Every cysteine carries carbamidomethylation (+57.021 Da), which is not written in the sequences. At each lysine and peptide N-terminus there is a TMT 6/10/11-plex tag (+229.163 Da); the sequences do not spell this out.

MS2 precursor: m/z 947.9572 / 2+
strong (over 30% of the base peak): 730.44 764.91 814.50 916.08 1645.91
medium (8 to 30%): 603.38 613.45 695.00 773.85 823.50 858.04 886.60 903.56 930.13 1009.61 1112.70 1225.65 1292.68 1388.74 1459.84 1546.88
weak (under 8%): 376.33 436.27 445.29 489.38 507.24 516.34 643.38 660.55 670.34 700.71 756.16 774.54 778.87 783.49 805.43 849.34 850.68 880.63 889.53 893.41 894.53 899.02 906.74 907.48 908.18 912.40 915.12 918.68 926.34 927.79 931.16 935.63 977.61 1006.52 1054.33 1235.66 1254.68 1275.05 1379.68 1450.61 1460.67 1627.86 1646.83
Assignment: SQASGPEPELYASVCA
Chance of being right: 0.99
Mods: only the fixed ones | Chemical formula: C78[13C]4H128N19[15N]O29S | Mass error: +0.9 ppm | Share of listed intensity explained: 39% | Bonds covered: 12 of 15 | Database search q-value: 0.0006 | Source protein: Signaling threshold-regulating transmembrane adapter 1 (SIT1, Q9Y3P8) | Position in protein: 159-174 | Organism: Homo sapiens | Neutral mass: 1893.900 Da
Peak labels: b14+ = 1645.91, b7+ = 886.60, b10+ = 1225.65, b12+ = 1459.84, b11+ = 1388.74, y9+ = 1009.61, b9+ = 1112.70, b13+ = 1546.88, b4+ = 603.38, y12+ = 1292.68, b3+ = 516.34, y6+ = 670.34, y13+ = 1379.68, y5+ = 507.24, y4+ = 436.27, y8+ = 912.40, b5+ = 660.55, y8-H2O+ = 894.53, y11+ = 1235.66, b12+ isotope = 1460.67, y7+ = 783.49, b14-H2O+ = 1627.86, b2+ = 445.29, b14+ isotope = 1646.83, b5-NH3+ = 643.38, y5-H2O+ = 489.38

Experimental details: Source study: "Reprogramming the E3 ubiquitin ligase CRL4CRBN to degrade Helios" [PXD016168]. The sample material stems from Homo sapiens. Sample conditions: run type: fraction series; strain: Jurkat; material: cells; health: T-cell acute lymphoblastic leukemia cell line; time: 4 hours; tmt channels: vehicle (DMSO) x3, ALV1 1 µM, ALV2 1 µM; fraction: 20. The digest was prepared with trypsin. Spectra were acquired by CID fragmentation; the instrument was Orbitrap Fusion Lumos. Expect fragment mass errors of up to 0.5 m/z.